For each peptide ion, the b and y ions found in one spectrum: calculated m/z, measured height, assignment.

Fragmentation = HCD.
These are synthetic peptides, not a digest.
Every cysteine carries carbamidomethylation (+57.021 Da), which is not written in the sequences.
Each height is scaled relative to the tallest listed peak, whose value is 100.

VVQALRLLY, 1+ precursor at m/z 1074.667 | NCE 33
199.144 3 b2
327.203 54 b3
398.240 76 b4
511.324 40 b5
564.350 15 y4
667.425 100 b6
677.434 9 y5
748.472 13 y6
780.509 36 b7
893.593 73 b8

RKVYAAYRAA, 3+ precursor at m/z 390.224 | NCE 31
161.092 1 y2
192.640 4 b3++
240.632 2 y4++
274.171 5 b4++
276.150 3 y5++
285.203 14 b2
309.690 3 b5++
317.193 12 y3
384.272 18 b3
480.257 61 y4
504.791 1 b8++
547.335 9 b4
551.294 100 y5
618.372 8 b5
622.331 68 y6
689.409 2 b6
785.394 11 y7

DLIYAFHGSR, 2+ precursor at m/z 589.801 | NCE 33
175.119 3 y1
229.118 57 b2
262.151 1 y2
302.154 6 y5++
319.172 13 y3
337.672 8 y6++
342.202 20 b3
419.204 25 y7++
456.231 20 y4
475.746 14 y8++
505.266 3 b4
532.288 2 y9++
576.303 2 b5
603.300 32 y5
674.337 55 y6
837.400 100 y7
950.484 22 y8